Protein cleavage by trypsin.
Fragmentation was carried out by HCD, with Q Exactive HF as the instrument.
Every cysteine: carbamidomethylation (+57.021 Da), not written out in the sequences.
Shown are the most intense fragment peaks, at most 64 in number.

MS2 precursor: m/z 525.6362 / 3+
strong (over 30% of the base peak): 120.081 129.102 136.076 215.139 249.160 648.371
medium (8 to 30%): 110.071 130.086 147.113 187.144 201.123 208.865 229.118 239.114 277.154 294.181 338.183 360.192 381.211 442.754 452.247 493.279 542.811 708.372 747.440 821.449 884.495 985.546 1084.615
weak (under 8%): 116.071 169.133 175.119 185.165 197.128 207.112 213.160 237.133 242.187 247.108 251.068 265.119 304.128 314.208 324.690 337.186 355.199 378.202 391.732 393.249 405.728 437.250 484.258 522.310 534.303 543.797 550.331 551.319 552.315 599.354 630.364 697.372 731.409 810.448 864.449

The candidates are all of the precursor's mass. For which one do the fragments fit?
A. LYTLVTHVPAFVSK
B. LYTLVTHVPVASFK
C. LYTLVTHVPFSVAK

Answer B: LYTLVTHVPVASFK.

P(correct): 0.99
Fragment annotation:
110.071 → imm. H
120.081 → imm. F
129.102 → y1-H2O
130.086 → y1-NH3
136.076 → imm. Y
147.113 → y1
169.133 → internal-VP-CO
185.165 → internal-LV-CO
187.144 → internal-TL-CO
197.128 → internal-VP
201.123 → internal-VT
213.160 → internal-LV
215.139 → internal-TL
237.133 → internal-HV
239.114 → internal-TH
247.108 → internal-YT-H2O
249.160 → a2
265.119 → internal-YT
277.154 → b2
294.181 → y2
314.208 → internal-TLV
324.690 → y6(2+)
338.183 → internal-VTH
355.199 → internal-PVAS
360.192 → b3-H2O
378.202 → b3
381.211 → y3
405.728 → b7-H2O(2+)
437.250 → internal-VTHV
442.754 → y8(2+)
452.247 → y4
493.279 → y9(2+)
534.303 → y10-NH3(2+)
542.811 → y10(2+)
551.319 → y5
599.354 → y11(2+)
630.364 → y6-H2O
648.371 → y6
731.409 → y13(2+)
747.440 → y7
810.448 → b7-H2O
884.495 → y8
985.546 → y9
1084.615 → y10